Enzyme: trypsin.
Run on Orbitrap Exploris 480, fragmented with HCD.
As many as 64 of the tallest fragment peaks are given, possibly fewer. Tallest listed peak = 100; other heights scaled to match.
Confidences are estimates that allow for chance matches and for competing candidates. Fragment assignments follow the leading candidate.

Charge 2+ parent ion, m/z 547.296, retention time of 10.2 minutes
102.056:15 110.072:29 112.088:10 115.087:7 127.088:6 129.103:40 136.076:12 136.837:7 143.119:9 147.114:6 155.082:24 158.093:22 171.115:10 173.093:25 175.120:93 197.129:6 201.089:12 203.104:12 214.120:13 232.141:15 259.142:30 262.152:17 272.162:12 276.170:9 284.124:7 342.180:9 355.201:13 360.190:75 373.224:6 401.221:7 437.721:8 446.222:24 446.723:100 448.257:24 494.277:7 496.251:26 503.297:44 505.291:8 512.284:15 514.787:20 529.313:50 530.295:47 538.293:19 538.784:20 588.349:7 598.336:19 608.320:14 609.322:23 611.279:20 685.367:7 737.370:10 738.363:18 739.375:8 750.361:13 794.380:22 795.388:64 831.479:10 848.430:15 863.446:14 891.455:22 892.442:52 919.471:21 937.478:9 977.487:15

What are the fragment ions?
175.120 [y1] | 496.251 [y4] | 611.279 [y5] | 214.120 [b2] | 598.336 [b5] | 685.367 [b6] | 848.430 [b7] | 919.471 [b8] | 158.093 [y1-NH3] | 750.361 [y6-NH3] | 863.446 [y7-NH3] | 977.487 [y8-NH3] | 538.293 [parent-H2O(2+)] | 538.784 [parent-NH3(2+)] | 112.088 [R-NH3 immonium] | 136.076 [Y immonium]

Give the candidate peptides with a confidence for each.
VNLRDSYAR [99%]

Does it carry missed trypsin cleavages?
Yes; the enzyme missed 1, after R4.

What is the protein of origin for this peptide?
SsrA-binding protein (smpB, A0A8S0Y1M9), residues 43 to 51.

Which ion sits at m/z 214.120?
The m/z 214.120 peak is b2, meaning the first 2 residues (VN), charge 1+.